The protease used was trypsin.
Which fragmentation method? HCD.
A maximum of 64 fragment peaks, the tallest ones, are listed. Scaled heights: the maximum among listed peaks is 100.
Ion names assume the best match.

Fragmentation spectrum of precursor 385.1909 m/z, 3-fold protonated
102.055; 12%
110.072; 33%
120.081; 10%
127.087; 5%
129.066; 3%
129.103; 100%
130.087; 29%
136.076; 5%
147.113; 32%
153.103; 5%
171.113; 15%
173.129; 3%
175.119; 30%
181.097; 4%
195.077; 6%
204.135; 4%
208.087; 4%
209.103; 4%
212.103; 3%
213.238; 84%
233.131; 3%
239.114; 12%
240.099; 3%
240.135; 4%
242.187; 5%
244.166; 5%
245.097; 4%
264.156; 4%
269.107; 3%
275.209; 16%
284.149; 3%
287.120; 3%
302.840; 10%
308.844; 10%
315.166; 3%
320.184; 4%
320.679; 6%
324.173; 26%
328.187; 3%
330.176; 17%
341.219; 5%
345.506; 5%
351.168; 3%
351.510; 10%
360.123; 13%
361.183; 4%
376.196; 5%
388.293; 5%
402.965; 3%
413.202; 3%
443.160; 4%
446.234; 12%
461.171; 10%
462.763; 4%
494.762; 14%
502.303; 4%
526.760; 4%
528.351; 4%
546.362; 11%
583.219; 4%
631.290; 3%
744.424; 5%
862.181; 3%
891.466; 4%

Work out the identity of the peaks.
  147.113 y1
  275.209 y2
  388.293 y3
  546.362 y5
  526.760 y9^2
  351.510 y9^3
  461.171 b4
  129.103 y1-H2O
  130.087 y1-NH3
  528.351 y5-H2O
  744.424 y7-CH4SO
  891.466 y8-CH4SO
  494.762 y9-CH4SO^2
  181.097 b2-H2O
  443.160 b4-H2O
  171.113 a2

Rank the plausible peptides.
TPM[Oxidation]DM[Oxidation]GTIKK
Estimated confidence: 0.99